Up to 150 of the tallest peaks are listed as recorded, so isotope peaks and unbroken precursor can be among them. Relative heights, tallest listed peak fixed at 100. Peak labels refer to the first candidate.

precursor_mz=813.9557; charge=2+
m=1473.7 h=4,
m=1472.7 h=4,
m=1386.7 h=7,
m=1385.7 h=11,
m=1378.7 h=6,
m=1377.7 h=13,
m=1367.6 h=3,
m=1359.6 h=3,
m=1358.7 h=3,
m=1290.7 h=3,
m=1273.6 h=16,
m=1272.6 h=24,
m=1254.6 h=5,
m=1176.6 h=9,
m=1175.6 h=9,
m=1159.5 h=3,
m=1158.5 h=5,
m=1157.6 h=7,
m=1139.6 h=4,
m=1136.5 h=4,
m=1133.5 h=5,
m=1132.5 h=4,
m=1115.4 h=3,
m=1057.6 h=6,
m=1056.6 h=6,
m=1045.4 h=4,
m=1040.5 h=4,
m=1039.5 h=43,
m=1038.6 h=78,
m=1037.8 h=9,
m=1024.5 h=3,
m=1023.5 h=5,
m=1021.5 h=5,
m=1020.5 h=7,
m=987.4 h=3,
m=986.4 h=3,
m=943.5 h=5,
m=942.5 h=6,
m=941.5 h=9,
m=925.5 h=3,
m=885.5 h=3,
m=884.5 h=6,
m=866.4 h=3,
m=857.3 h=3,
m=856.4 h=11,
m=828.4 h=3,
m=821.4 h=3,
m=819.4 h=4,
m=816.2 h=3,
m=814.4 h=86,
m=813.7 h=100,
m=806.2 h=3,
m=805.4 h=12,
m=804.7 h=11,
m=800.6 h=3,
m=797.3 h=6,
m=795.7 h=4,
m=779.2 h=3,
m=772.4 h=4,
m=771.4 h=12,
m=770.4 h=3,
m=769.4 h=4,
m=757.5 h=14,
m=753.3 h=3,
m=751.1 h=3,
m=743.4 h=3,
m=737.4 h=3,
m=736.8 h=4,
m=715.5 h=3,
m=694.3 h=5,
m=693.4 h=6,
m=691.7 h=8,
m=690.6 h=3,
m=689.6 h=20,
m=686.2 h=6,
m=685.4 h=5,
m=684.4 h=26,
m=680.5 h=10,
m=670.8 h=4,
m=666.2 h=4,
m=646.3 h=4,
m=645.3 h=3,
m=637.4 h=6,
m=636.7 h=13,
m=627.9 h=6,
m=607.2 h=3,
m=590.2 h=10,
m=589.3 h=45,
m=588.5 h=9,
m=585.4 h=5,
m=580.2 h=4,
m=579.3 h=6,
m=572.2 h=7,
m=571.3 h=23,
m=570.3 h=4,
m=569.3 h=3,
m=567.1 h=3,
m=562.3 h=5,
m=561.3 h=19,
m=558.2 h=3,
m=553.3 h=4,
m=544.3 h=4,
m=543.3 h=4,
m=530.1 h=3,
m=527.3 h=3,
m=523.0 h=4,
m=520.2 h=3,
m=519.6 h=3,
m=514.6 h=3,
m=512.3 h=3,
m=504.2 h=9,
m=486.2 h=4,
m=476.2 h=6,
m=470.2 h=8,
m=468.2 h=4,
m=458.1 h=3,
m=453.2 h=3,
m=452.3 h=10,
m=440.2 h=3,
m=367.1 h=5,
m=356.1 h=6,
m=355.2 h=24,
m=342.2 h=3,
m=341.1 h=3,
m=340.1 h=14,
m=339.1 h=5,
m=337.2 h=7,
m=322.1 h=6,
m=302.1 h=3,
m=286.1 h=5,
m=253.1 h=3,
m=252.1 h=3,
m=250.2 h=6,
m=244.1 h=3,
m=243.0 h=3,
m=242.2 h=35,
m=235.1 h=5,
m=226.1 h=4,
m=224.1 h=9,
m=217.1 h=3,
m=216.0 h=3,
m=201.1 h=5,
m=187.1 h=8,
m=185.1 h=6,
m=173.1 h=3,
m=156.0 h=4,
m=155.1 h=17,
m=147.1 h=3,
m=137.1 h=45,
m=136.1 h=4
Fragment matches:
m/z 155.1: y1
m/z 242.2: y2
m/z 355.2: y3
m/z 470.2: y4
m/z 684.4: y6
m/z 771.4: y7
m/z 884.5: y8
m/z 941.5: y9
m/z 1038.6: y10
m/z 1175.6: y11
m/z 588.5: y11++
m/z 1290.7: y12
m/z 1377.7: y13
m/z 689.6: y13++
m/z 757.5: y14++
m/z 250.2: b2
m/z 337.2: b3
m/z 452.3: b4
m/z 589.3: b5
m/z 743.4: b7
m/z 856.4: b8
m/z 1056.6: b10
m/z 1157.6: b11
m/z 1272.6: b12
m/z 1385.7: b13
m/z 1472.7: b14
m/z 137.1: y1-H2O
m/z 224.1: y2-H2O
m/z 753.3: y7-H2O
m/z 1020.5: y10-H2O
m/z 680.5: y13-H2O++
m/z 925.5: b9-H2O
m/z 1139.6: b11-H2O
m/z 1254.6: b12-H2O
m/z 1367.6: b13-H2O
m/z 561.3: a5
m/z 571.3: y5 or b5-H2O
m/z 636.7: b12++ or y12-H2O++
m/z 804.7: p-H2O++
m/z 356.1: y3 iso1
m/z 590.2: b5 iso1
m/z 685.4: y6 iso1
m/z 772.4: y7 iso1
m/z 857.3: b8 iso1
m/z 885.5: y8 iso1
m/z 942.5: y9 iso1
m/z 1039.5: y10 iso1
m/z 1158.5: b11 iso1
m/z 1176.6: y11 iso1
m/z 1273.6: b12 iso1
m/z 1378.7: y13 iso1
m/z 1386.7: b13 iso1
m/z 1473.7: b14 iso1
Peptide candidates:
  IK(+8)SDHPGISITDLSK(+8) - confident, 99%
Modifications: a heavy SILAC label on K2 and a heavy SILAC label on K15
Formula: C58[13C]12H119N15[15N]4O24
Monoisotopic mass: 1625.8959 Da
Precursor error: +0.6 ppm
Intensity explained: 54%
Backbone bonds with an ion: 14 of 14
Order not shown by the fragments: none

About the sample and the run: The sample was taken from Homo sapiens. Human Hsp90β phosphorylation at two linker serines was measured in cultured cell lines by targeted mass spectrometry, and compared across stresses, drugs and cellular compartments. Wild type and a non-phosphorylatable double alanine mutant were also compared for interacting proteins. MS/MS acquired on Orbitrap Fusion. Fragment tolerance: 0.5 m/z.